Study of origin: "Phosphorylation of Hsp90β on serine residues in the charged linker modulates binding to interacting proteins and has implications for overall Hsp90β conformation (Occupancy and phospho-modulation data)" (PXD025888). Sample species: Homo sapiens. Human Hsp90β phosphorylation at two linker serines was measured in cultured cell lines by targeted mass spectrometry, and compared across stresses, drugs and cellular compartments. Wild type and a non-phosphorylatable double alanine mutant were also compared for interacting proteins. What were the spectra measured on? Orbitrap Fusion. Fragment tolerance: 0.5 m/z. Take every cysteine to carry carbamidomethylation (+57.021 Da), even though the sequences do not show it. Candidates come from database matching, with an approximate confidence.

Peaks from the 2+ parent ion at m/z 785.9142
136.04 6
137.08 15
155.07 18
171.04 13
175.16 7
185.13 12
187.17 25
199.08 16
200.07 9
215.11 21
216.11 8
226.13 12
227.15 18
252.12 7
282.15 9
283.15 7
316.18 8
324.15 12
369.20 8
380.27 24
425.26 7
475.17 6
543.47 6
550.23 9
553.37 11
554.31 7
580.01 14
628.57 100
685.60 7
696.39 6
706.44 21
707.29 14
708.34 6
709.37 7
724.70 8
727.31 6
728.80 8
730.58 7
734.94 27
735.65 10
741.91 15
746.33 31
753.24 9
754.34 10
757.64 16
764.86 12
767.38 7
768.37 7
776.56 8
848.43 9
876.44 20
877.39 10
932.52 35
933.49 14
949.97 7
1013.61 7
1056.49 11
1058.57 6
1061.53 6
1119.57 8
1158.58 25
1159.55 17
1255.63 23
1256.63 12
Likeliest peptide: TITPPEPEPTGAPQK[+8.0142]
Confidence: 99%
Competing matches: none in contention
Mods: a heavy SILAC label on K15; Elemental formula: C63[13C]6H111N15[15N]2O24; Calculated mass: 1569.8130 Da; Explained intensity: 46%; Source protein: Breast carcinoma-amplified sequence 1 (BCAS1, O75363); Observed mass: 1569.814 Da; Residues whose order the peaks leave open: P7-E8, P9-A12
What each peak is:
155.07	y1
283.15	y2
380.27	y3
706.44	y7
932.52	y9
1061.53	y10
1158.58	y11
580.01	y11(2+)
1255.63	y12
628.57	y12(2+)
735.65	y14(2+)
215.11	b2
316.18	b3
137.08	y1-H2O
187.17	a2
933.49	y9 iso1
1159.55	y11 iso1
1256.63	y12 iso1